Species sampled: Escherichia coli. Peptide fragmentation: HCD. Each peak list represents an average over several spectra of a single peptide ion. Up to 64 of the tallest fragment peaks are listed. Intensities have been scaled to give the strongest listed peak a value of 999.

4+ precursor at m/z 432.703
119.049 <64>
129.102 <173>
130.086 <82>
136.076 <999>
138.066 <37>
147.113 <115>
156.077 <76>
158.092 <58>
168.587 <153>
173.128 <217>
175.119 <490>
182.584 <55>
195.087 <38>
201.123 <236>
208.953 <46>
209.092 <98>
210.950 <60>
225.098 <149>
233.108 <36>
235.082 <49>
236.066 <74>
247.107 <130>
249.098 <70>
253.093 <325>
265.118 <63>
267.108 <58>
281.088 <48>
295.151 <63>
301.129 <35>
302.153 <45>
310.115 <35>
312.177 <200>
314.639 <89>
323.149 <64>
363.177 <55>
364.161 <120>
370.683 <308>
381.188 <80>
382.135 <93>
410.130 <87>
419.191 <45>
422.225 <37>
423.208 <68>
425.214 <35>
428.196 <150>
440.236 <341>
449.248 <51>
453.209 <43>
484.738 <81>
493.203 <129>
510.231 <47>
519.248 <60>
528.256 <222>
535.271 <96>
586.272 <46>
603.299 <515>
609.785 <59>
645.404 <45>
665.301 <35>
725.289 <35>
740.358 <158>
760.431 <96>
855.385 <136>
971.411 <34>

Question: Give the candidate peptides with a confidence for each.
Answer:
1. KDHEYSLDHYQHR (prob. 0.99)

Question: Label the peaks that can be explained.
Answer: 175.12 = y1; 312.18 = y2; 440.24 = y3; 603.30 = y4; 302.15 = y4++; 740.36 = y5; 370.68 = y5++; 855.39 = y6; 428.20 = y6++; 484.74 = y7++; 528.26 = y8++; 609.79 = y9++; 381.19 = b3; 510.23 = b4; 158.09 = y1-NH3; 295.15 = y2-NH3; 422.23 = y3-H2O; 423.21 = y3-NH3; 586.27 = y4-NH3; 419.19 = y6-H2O++; 519.25 = y8-H2O++; 665.30 = y10-H2O++; 363.18 = b3-H2O; 364.16 = b3-NH3; 182.58 = b3-NH3++; 493.20 = b4-NH3; 247.11 = b4-NH3++; 971.41 = b8-NH3; 173.13 = internal SL-CO; 201.12 = internal SL; 225.10 = internal DH-CO; 249.10 = internal HE-H2O; 253.09 = internal DH; 267.11 = internal HE; 301.13 = internal HY; 382.14 = internal DHE; 453.21 = internal SLDH; 136.08 = immonium Y

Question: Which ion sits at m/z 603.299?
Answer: Assignment for m/z 603.299: y4, i.e. the last 4 residues (YQHR), charge 1+.

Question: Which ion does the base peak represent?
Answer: m/z 136.076 is assigned as immonium Y, that is, the immonium ion of tyrosine.